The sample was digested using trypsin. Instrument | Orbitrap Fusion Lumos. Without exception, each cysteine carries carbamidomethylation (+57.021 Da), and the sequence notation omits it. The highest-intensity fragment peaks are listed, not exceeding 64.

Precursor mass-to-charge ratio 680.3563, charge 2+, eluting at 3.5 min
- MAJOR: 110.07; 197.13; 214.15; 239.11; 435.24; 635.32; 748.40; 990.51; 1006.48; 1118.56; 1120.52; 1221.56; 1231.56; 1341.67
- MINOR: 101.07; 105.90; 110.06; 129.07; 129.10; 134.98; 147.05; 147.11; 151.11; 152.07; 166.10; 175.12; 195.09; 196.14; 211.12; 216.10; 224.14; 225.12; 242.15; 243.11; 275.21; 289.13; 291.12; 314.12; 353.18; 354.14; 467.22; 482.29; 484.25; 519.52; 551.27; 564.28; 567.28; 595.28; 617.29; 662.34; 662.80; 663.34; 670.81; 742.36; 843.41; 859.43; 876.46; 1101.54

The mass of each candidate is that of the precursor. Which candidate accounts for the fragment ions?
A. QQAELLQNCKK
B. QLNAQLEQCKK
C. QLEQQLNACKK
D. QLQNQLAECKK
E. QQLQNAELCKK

Candidate D, QLQNQLAECKK. The b and y ions that match come to 3 for A, 5 for B, 5 for C, 11 for D and 5 for E.

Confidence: very high, 99%
Fragment matches: 147.11 -> y(1); 275.21 -> y(2); 435.24 -> y(3); 564.28 -> y(4); 635.32 -> y(5); 748.40 -> y(6); 876.46 -> y(7); 990.51 -> y(8); 1118.56 -> y(9); 242.15 -> b(2); 484.25 -> b(4); 129.10 -> y(1)-H2O; 859.43 -> y(7)-NH3; 551.27 -> y(9)-NH3 2+; 224.14 -> b(2)-H2O; 225.12 -> b(2)-NH3; 353.18 -> b(3)-NH3; 467.22 -> b(4)-NH3; 595.28 -> b(5)-NH3; 101.07 -> a(1); 214.15 -> a(2)